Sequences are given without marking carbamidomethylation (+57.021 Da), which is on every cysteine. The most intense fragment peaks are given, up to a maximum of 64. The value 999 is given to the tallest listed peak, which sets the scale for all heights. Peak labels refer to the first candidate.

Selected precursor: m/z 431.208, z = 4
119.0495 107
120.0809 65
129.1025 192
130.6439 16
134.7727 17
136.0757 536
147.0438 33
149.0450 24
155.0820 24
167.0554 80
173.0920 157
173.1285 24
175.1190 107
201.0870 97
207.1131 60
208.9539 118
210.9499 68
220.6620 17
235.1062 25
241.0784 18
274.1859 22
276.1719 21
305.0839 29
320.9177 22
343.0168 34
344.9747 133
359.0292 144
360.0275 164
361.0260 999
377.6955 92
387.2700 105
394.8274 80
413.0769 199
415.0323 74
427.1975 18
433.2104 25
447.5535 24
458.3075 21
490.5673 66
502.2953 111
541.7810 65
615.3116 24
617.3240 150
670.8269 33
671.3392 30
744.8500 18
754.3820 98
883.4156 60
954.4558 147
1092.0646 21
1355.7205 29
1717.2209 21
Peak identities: 136.08 = imm. Y, 617.32 = y5, 954.46 = y8, 502.30 = y4, 175.12 = y1, 387.27 = y3, 754.38 = y6, 377.70 = y6++, 120.08 = imm. F, 541.78 = y9++, 207.11 = a2, 883.42 = y7, 670.83 = y11-H2O++, 235.11 = b2, 433.21 = y7-H2O++, 615.31 = y10++, 274.19 = y2
Proposed peptides: {"YAEEFKAEHDDLVR": "very strong, 99%"}
Theoretical neutral mass: 1720.8057 Da; Intensity explained: 35%; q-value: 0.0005; Protein match: Transketolase (SMACR_04018, A0A8S8ZPE7); Taxon: Sordaria macrospora

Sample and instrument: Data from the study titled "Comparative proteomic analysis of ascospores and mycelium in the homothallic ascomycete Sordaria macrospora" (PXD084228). Sample organism: Sordaria macrospora. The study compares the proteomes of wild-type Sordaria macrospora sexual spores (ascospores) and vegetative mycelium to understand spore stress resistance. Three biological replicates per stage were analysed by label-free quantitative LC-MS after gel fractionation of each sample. Mycelium (liquid SWG, 4 days) or ascospores (solid SWG, 9-12 days) ground in liquid nitrogen, lysed; 12% SDS-PAGE lanes cut into 6 slices, in-gel digestion, C18 STAGE tips; nanoLC C18 on Q Exactive HF, data-dependent top-10 HCD. Sample conditions: genotype: wild type; medium: SWG medium. Protease: trypsin. Acquired on Q Exactive HF with HCD.